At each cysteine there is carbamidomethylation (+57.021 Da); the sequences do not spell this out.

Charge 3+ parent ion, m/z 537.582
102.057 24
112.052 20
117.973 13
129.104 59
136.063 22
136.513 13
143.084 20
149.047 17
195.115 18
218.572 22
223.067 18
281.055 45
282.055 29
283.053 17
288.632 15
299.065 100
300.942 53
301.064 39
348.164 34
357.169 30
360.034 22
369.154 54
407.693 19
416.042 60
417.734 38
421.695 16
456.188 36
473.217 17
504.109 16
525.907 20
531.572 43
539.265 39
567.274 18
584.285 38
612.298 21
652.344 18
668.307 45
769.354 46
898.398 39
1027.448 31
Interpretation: RN(-nh3)DSKEETENSYR
Reliability: 70%
Annotation:
102.057 24 immonium E
112.052 20 none
117.973 13 none
129.104 59 none
136.063 22 none
136.513 13 none
143.084 20 none
149.047 17 none
195.115 18 none
218.572 22 none
223.067 18 none
281.055 45 none
282.055 29 none
283.053 17 none
288.632 15 none
299.065 100 none
300.942 53 none
301.064 39 none
348.164 34 b6-H2O++
357.169 30 b6++
360.034 22 none
369.154 54 b3+
407.693 19 none
416.042 60 none
417.734 38 none
421.695 16 b7++
456.188 36 b4+
473.217 17 none
504.109 16 none
525.907 20 none
531.572 43 precursor-H2O+++
539.265 39 y4+
567.274 18 none
584.285 38 b5+
612.298 21 none
652.344 18 none
668.307 45 y5+
769.354 46 y6+
898.398 39 y7+
1027.448 31 y8+

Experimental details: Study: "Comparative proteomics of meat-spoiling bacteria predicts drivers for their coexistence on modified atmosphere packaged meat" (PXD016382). Sample conditions: material: bacterial cells; medium: meat simulation medium; time: exponential growth phase. The sample was digested using trypsin. Mass spectrometer Q Exactive HF-X, fragmentation HCD.